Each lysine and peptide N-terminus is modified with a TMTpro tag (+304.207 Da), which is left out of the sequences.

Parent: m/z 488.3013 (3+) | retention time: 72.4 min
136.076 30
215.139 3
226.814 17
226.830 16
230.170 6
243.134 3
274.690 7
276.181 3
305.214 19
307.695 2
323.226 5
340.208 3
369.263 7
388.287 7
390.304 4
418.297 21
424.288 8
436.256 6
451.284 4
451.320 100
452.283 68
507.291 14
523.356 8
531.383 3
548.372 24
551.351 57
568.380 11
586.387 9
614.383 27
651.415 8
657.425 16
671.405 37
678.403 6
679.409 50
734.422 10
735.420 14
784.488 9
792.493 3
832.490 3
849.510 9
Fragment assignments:
y1+ +K: 451.320
y2+ +Y: 614.383
y2++: 307.695
y3+ +G: 671.405
y4+ +L: 784.488
b1+ +F: 452.283
b2+ +V: 551.351
b3+ +Q: 679.409
b4+ +L: 792.493
b5+ +G: 849.510
b5-NH3+: 832.490
a1+: 424.288
a2+: 523.356
a3+: 651.415
imm(Y): 136.076
tag ion: 305.214
Peptide candidates:
1. FVQLGYK: 99%
Mods: only the fixed ones
Chemical formula: C58[13C]14H113N11[15N]4O16
Calculated monoisotopic mass: 1461.8841 Da
Error: -1.4 ppm
Share of listed intensity explained: 67%
Bonds covered: 6 of 6
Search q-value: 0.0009
Measured neutral mass: 1461.882 Da
Residues the ladder does not order: none

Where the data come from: Proteolytic enzyme: trypsin. What were the spectra measured on? Orbitrap Fusion Lumos.